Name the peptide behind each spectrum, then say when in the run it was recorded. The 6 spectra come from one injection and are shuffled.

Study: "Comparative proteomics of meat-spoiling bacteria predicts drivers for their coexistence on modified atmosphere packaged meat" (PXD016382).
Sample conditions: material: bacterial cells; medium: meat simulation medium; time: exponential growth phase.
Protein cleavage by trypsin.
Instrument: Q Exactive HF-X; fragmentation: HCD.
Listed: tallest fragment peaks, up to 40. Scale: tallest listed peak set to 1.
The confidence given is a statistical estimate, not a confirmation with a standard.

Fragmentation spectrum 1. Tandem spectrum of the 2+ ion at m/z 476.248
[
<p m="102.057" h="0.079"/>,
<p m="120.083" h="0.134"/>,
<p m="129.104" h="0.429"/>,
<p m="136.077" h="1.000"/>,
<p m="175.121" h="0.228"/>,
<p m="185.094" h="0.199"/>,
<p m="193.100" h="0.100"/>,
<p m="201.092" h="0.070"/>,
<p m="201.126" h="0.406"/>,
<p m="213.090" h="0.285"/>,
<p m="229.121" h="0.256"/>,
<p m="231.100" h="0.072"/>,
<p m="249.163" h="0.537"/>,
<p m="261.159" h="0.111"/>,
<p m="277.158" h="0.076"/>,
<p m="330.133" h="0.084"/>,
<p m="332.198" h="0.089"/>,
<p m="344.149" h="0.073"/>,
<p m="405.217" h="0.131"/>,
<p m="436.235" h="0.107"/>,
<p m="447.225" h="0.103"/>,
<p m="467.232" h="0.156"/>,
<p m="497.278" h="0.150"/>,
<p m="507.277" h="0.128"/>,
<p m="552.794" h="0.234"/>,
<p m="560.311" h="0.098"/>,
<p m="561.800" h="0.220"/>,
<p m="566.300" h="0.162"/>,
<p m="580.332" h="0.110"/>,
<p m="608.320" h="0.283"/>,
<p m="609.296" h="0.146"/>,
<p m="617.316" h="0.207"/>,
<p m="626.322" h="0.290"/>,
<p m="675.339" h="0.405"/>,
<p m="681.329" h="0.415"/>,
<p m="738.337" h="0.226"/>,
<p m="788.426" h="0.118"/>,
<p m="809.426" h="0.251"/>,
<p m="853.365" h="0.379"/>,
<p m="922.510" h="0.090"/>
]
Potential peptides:
1) YLDIDANK	0.99
Peak labels:
[
<p m="102.057" h="0.079"/> none,
<p m="120.083" h="0.134"/> none,
<p m="129.104" h="0.429"/> y1-H2O+,
<p m="136.077" h="1.000"/> imm Y,
<p m="175.121" h="0.228"/> none,
<p m="185.094" h="0.199"/> none,
<p m="193.100" h="0.100"/> none,
<p m="201.092" h="0.070"/> none,
<p m="201.126" h="0.406"/> none,
<p m="213.090" h="0.285"/> none,
<p m="229.121" h="0.256"/> none,
<p m="231.100" h="0.072"/> none,
<p m="249.163" h="0.537"/> a2+,
<p m="261.159" h="0.111"/> y2+,
<p m="277.158" h="0.076"/> b2+,
<p m="330.133" h="0.084"/> none,
<p m="332.198" h="0.089"/> y3+,
<p m="344.149" h="0.073"/> DID internal,
<p m="405.217" h="0.131"/> none,
<p m="436.235" h="0.107"/> none,
<p m="447.225" h="0.103"/> y4+,
<p m="467.232" h="0.156"/> none,
<p m="497.278" h="0.150"/> none,
<p m="507.277" h="0.128"/> none,
<p m="552.794" h="0.234"/> none,
<p m="560.311" h="0.098"/> y5+,
<p m="561.800" h="0.220"/> none,
<p m="566.300" h="0.162"/> none,
<p m="580.332" h="0.110"/> none,
<p m="608.320" h="0.283"/> none,
<p m="609.296" h="0.146"/> none,
<p m="617.316" h="0.207"/> none,
<p m="626.322" h="0.290"/> none,
<p m="675.339" h="0.405"/> y6+,
<p m="681.329" h="0.415"/> none,
<p m="738.337" h="0.226"/> none,
<p m="788.426" h="0.118"/> y7+,
<p m="809.426" h="0.251"/> none,
<p m="853.365" h="0.379"/> none,
<p m="922.510" h="0.090"/> none
]
RT: 36.9 min

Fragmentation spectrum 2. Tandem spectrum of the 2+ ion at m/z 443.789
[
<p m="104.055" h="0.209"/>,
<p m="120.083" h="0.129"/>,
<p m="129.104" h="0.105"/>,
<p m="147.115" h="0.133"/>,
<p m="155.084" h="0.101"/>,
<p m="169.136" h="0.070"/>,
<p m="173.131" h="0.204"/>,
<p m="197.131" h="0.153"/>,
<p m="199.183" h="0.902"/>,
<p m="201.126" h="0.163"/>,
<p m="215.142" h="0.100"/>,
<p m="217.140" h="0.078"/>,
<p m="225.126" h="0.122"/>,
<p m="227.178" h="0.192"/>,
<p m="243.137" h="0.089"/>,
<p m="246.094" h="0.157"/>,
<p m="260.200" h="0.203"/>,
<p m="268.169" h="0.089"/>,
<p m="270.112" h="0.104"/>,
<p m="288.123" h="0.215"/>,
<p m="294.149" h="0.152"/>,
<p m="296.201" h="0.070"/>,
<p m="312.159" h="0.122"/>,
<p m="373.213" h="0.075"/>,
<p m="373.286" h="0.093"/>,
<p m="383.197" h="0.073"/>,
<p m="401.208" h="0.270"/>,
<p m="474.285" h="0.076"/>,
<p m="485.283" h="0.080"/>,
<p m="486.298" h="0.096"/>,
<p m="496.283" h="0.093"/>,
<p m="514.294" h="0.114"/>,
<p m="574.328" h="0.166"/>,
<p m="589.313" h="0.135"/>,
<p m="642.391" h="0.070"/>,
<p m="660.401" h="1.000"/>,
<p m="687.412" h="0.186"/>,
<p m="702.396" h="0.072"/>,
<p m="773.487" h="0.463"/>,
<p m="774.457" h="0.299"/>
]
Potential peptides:
1) ILGTEILK	0.99
Peak labels:
[
<p m="104.055" h="0.209"/> none,
<p m="120.083" h="0.129"/> none,
<p m="129.104" h="0.105"/> y1-H2O+,
<p m="147.115" h="0.133"/> y1+,
<p m="155.084" h="0.101"/> none,
<p m="169.136" h="0.070"/> none,
<p m="173.131" h="0.204"/> none,
<p m="197.131" h="0.153"/> none,
<p m="199.183" h="0.902"/> a2+,
<p m="201.126" h="0.163"/> none,
<p m="215.142" h="0.100"/> EI-CO internal,
<p m="217.140" h="0.078"/> none,
<p m="225.126" h="0.122"/> EI-H2O internal,
<p m="227.178" h="0.192"/> b2+,
<p m="243.137" h="0.089"/> EI internal,
<p m="246.094" h="0.157"/> none,
<p m="260.200" h="0.203"/> y2+,
<p m="268.169" h="0.089"/> none,
<p m="270.112" h="0.104"/> GTE-H2O internal,
<p m="288.123" h="0.215"/> GTE internal,
<p m="294.149" h="0.152"/> none,
<p m="296.201" h="0.070"/> none,
<p m="312.159" h="0.122"/> none,
<p m="373.213" h="0.075"/> none,
<p m="373.286" h="0.093"/> y3+,
<p m="383.197" h="0.073"/> none,
<p m="401.208" h="0.270"/> LGTE internal,
<p m="474.285" h="0.076"/> none,
<p m="485.283" h="0.080"/> none,
<p m="486.298" h="0.096"/> a5+,
<p m="496.283" h="0.093"/> b5-H2O+,
<p m="514.294" h="0.114"/> b5+,
<p m="574.328" h="0.166"/> none,
<p m="589.313" h="0.135"/> none,
<p m="642.391" h="0.070"/> y6-H2O+,
<p m="660.401" h="1.000"/> y6+,
<p m="687.412" h="0.186"/> none,
<p m="702.396" h="0.072"/> none,
<p m="773.487" h="0.463"/> y7+,
<p m="774.457" h="0.299"/> none
]
RT: 46.8 min

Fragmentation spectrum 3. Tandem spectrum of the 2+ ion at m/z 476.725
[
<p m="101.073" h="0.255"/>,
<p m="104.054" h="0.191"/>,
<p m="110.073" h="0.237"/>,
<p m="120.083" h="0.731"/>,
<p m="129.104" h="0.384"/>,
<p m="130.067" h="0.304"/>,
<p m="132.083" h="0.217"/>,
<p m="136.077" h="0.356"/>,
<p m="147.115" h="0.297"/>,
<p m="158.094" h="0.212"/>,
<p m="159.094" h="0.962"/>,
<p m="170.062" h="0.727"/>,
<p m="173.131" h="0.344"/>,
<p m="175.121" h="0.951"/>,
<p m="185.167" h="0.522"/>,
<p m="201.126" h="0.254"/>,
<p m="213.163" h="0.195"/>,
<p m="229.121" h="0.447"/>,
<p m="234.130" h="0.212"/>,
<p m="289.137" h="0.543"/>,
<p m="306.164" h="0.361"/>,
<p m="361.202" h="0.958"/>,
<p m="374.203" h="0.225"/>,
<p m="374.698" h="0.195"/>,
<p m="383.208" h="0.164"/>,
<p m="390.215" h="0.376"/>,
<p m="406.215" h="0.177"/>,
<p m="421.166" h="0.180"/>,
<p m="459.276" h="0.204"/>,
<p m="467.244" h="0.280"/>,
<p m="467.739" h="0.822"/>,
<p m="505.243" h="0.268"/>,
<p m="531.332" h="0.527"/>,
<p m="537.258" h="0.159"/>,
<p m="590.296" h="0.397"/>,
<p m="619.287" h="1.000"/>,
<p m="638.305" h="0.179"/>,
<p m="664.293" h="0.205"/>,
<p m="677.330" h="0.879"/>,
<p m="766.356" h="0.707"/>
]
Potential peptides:
1) WFNDSQR	0.99
Peak labels:
[
<p m="101.073" h="0.255"/> imm Q,
<p m="104.054" h="0.191"/> none,
<p m="110.073" h="0.237"/> none,
<p m="120.083" h="0.731"/> imm F,
<p m="129.104" h="0.384"/> none,
<p m="130.067" h="0.304"/> none,
<p m="132.083" h="0.217"/> none,
<p m="136.077" h="0.356"/> none,
<p m="147.115" h="0.297"/> none,
<p m="158.094" h="0.212"/> y1-NH3+,
<p m="159.094" h="0.962"/> imm W,
<p m="170.062" h="0.727"/> none,
<p m="173.131" h="0.344"/> none,
<p m="175.121" h="0.951"/> y1+,
<p m="185.167" h="0.522"/> none,
<p m="201.126" h="0.254"/> none,
<p m="213.163" h="0.195"/> none,
<p m="229.121" h="0.447"/> none,
<p m="234.130" h="0.212"/> none,
<p m="289.137" h="0.543"/> none,
<p m="306.164" h="0.361"/> a2+,
<p m="361.202" h="0.958"/> none,
<p m="374.203" h="0.225"/> none,
<p m="374.698" h="0.195"/> none,
<p m="383.208" h="0.164"/> none,
<p m="390.215" h="0.376"/> y3+,
<p m="406.215" h="0.177"/> none,
<p m="421.166" h="0.180"/> none,
<p m="459.276" h="0.204"/> none,
<p m="467.244" h="0.280"/> none,
<p m="467.739" h="0.822"/> none,
<p m="505.243" h="0.268"/> y4+,
<p m="531.332" h="0.527"/> none,
<p m="537.258" h="0.159"/> none,
<p m="590.296" h="0.397"/> none,
<p m="619.287" h="1.000"/> y5+,
<p m="638.305" h="0.179"/> none,
<p m="664.293" h="0.205"/> none,
<p m="677.330" h="0.879"/> none,
<p m="766.356" h="0.707"/> y6+
]
Another precursor seems to contribute: KYNMTLSDSNVR (3+, m/z 476.58): 406.215 b3+ | 537.258 b4+ | 590.296 y5+ | 638.305 b5+ | 677.330 y6+
RT: 34.8 min

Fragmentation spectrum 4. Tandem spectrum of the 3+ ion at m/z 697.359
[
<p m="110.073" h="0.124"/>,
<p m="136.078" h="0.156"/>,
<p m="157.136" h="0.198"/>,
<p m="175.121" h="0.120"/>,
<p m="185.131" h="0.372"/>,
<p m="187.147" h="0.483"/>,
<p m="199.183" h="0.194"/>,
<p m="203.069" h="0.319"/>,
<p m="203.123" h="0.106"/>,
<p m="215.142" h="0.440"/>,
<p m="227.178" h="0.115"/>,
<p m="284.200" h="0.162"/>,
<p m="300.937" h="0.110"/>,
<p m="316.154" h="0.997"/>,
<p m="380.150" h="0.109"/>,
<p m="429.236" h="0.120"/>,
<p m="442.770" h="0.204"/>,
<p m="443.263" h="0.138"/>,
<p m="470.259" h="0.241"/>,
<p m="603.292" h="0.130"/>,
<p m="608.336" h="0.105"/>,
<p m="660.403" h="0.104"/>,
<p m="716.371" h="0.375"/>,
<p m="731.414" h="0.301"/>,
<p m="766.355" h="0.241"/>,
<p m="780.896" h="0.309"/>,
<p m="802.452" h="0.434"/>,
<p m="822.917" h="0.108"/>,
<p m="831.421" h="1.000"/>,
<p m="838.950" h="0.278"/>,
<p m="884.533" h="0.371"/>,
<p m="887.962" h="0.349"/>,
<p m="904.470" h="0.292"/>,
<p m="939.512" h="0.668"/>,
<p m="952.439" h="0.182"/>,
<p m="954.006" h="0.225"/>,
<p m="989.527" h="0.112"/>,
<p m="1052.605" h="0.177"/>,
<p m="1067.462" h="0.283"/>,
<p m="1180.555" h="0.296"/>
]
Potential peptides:
1) SDLLTESEYIHATEVLNR	0.99
Peak labels:
[
<p m="110.073" h="0.124"/> imm H,
<p m="136.078" h="0.156"/> imm Y,
<p m="157.136" h="0.198"/> none,
<p m="175.121" h="0.120"/> y1+,
<p m="185.131" h="0.372"/> none,
<p m="187.147" h="0.483"/> none,
<p m="199.183" h="0.194"/> LL-CO internal,
<p m="203.069" h="0.319"/> b2+,
<p m="203.123" h="0.106"/> none,
<p m="215.142" h="0.440"/> none,
<p m="227.178" h="0.115"/> LL internal,
<p m="284.200" h="0.162"/> none,
<p m="300.937" h="0.110"/> none,
<p m="316.154" h="0.997"/> b3+,
<p m="380.150" h="0.109"/> SEY internal,
<p m="429.236" h="0.120"/> b4+,
<p m="442.770" h="0.204"/> none,
<p m="443.263" h="0.138"/> none,
<p m="470.259" h="0.241"/> y8++,
<p m="603.292" h="0.130"/> none,
<p m="608.336" h="0.105"/> y10++,
<p m="660.403" h="0.104"/> none,
<p m="716.371" h="0.375"/> y12++,
<p m="731.414" h="0.301"/> y6+,
<p m="766.355" h="0.241"/> none,
<p m="780.896" h="0.309"/> y13++,
<p m="802.452" h="0.434"/> y7+,
<p m="822.917" h="0.108"/> none,
<p m="831.421" h="1.000"/> y14++,
<p m="838.950" h="0.278"/> none,
<p m="884.533" h="0.371"/> none,
<p m="887.962" h="0.349"/> y15++,
<p m="904.470" h="0.292"/> none,
<p m="939.512" h="0.668"/> y8+,
<p m="952.439" h="0.182"/> none,
<p m="954.006" h="0.225"/> none,
<p m="989.527" h="0.112"/> none,
<p m="1052.605" h="0.177"/> y9+,
<p m="1067.462" h="0.283"/> none,
<p m="1180.555" h="0.296"/> none
]
Another precursor seems to contribute: TLLDWYNQEGR (2+, m/z 697.85): 215.142 b2+ | 603.292 y5+ | 766.355 y6+ | 952.439 y7+ | 1067.462 y8+ | 1180.555 y9+
RT: 52.6 min

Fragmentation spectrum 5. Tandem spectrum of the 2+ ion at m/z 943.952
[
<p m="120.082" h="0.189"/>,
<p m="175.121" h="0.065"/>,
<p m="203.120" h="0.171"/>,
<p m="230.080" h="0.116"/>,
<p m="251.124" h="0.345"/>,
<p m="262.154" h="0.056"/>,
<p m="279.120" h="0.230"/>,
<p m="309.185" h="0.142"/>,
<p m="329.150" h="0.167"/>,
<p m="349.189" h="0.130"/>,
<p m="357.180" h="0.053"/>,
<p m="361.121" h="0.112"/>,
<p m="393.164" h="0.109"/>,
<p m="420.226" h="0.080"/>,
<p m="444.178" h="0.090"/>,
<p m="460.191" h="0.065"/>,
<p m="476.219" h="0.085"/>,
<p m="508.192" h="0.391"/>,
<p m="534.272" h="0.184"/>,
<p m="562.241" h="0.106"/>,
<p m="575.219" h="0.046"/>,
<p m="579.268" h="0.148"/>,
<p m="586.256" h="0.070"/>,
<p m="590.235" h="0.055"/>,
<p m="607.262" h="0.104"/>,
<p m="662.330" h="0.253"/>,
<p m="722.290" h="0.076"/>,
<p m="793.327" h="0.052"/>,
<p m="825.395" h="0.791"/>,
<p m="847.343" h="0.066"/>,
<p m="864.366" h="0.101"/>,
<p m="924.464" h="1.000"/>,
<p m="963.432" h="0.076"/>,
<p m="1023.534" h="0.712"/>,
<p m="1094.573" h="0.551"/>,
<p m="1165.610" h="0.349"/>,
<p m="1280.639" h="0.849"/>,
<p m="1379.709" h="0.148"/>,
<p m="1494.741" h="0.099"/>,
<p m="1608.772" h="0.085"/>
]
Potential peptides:
1) FMNDVDAAVVYQNASSR	0.99
Peak labels:
[
<p m="120.082" h="0.189"/> imm F,
<p m="175.121" h="0.065"/> y1+,
<p m="203.120" h="0.171"/> none,
<p m="230.080" h="0.116"/> ND internal,
<p m="251.124" h="0.345"/> a2+,
<p m="262.154" h="0.056"/> y2+,
<p m="279.120" h="0.230"/> b2+,
<p m="309.185" h="0.142"/> none,
<p m="329.150" h="0.167"/> NDV internal,
<p m="349.189" h="0.130"/> y3+,
<p m="357.180" h="0.053"/> VDAA internal,
<p m="361.121" h="0.112"/> MND internal,
<p m="393.164" h="0.109"/> b3+,
<p m="420.226" h="0.080"/> y4+,
<p m="444.178" h="0.090"/> NDVD internal,
<p m="460.191" h="0.065"/> MNDV internal,
<p m="476.219" h="0.085"/> none,
<p m="508.192" h="0.391"/> b4+,
<p m="534.272" h="0.184"/> y5+,
<p m="562.241" h="0.106"/> none,
<p m="575.219" h="0.046"/> none,
<p m="579.268" h="0.148"/> a5+,
<p m="586.256" h="0.070"/> none,
<p m="590.235" h="0.055"/> b5-NH3+,
<p m="607.262" h="0.104"/> b5+,
<p m="662.330" h="0.253"/> y6+,
<p m="722.290" h="0.076"/> b6+,
<p m="793.327" h="0.052"/> b7+,
<p m="825.395" h="0.791"/> y7+,
<p m="847.343" h="0.066"/> b8-NH3+,
<p m="864.366" h="0.101"/> b8+,
<p m="924.464" h="1.000"/> y8+,
<p m="963.432" h="0.076"/> b9+,
<p m="1023.534" h="0.712"/> y9+,
<p m="1094.573" h="0.551"/> y10+,
<p m="1165.610" h="0.349"/> y11+,
<p m="1280.639" h="0.849"/> y12+,
<p m="1379.709" h="0.148"/> y13+,
<p m="1494.741" h="0.099"/> y14+,
<p m="1608.772" h="0.085"/> y15+
]
RT: 47.7 min

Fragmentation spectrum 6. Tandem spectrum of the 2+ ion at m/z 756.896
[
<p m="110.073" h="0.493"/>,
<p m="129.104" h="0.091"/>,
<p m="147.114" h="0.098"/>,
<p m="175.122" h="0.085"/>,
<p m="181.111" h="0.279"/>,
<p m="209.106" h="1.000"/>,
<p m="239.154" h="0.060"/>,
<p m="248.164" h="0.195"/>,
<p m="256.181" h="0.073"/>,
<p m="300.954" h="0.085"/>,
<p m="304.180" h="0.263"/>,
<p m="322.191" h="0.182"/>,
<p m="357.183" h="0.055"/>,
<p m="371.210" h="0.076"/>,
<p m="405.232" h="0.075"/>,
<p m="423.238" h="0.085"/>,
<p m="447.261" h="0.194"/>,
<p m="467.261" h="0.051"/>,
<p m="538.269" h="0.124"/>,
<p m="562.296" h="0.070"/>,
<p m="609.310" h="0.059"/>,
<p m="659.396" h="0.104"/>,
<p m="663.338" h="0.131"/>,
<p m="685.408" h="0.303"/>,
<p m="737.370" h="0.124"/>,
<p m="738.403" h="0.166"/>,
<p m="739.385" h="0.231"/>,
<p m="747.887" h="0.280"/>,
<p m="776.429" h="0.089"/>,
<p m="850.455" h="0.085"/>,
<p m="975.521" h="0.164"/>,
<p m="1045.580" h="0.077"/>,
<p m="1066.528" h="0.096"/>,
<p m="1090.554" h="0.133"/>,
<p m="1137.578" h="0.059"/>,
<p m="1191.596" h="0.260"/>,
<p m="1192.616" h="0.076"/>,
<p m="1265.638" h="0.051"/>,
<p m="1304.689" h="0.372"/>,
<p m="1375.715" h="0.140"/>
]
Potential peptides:
1) HALTDAQLTDAQTK	0.99
Peak labels:
[
<p m="110.073" h="0.493"/> imm H,
<p m="129.104" h="0.091"/> y1-H2O+,
<p m="147.114" h="0.098"/> y1+,
<p m="175.122" h="0.085"/> none,
<p m="181.111" h="0.279"/> a2+,
<p m="209.106" h="1.000"/> b2+,
<p m="239.154" h="0.060"/> none,
<p m="248.164" h="0.195"/> y2+,
<p m="256.181" h="0.073"/> none,
<p m="300.954" h="0.085"/> none,
<p m="304.180" h="0.263"/> b3-H2O+,
<p m="322.191" h="0.182"/> b3+,
<p m="357.183" h="0.055"/> none,
<p m="371.210" h="0.076"/> none,
<p m="405.232" h="0.075"/> b4-H2O+,
<p m="423.238" h="0.085"/> b4+,
<p m="447.261" h="0.194"/> y4+,
<p m="467.261" h="0.051"/> none,
<p m="538.269" h="0.124"/> b5+,
<p m="562.296" h="0.070"/> y5+,
<p m="609.310" h="0.059"/> b6+,
<p m="659.396" h="0.104"/> none,
<p m="663.338" h="0.131"/> y6+,
<p m="685.408" h="0.303"/> none,
<p m="737.370" h="0.124"/> b7+,
<p m="738.403" h="0.166"/> none,
<p m="739.385" h="0.231"/> none,
<p m="747.887" h="0.280"/> precursor-H2O++,
<p m="776.429" h="0.089"/> y7+,
<p m="850.455" h="0.085"/> b8+,
<p m="975.521" h="0.164"/> y9+,
<p m="1045.580" h="0.077"/> none,
<p m="1066.528" h="0.096"/> b10+,
<p m="1090.554" h="0.133"/> y10+,
<p m="1137.578" h="0.059"/> b11+,
<p m="1191.596" h="0.260"/> y11+,
<p m="1192.616" h="0.076"/> none,
<p m="1265.638" h="0.051"/> b12+,
<p m="1304.689" h="0.372"/> y12+,
<p m="1375.715" h="0.140"/> y13+
]
RT: 32.4 min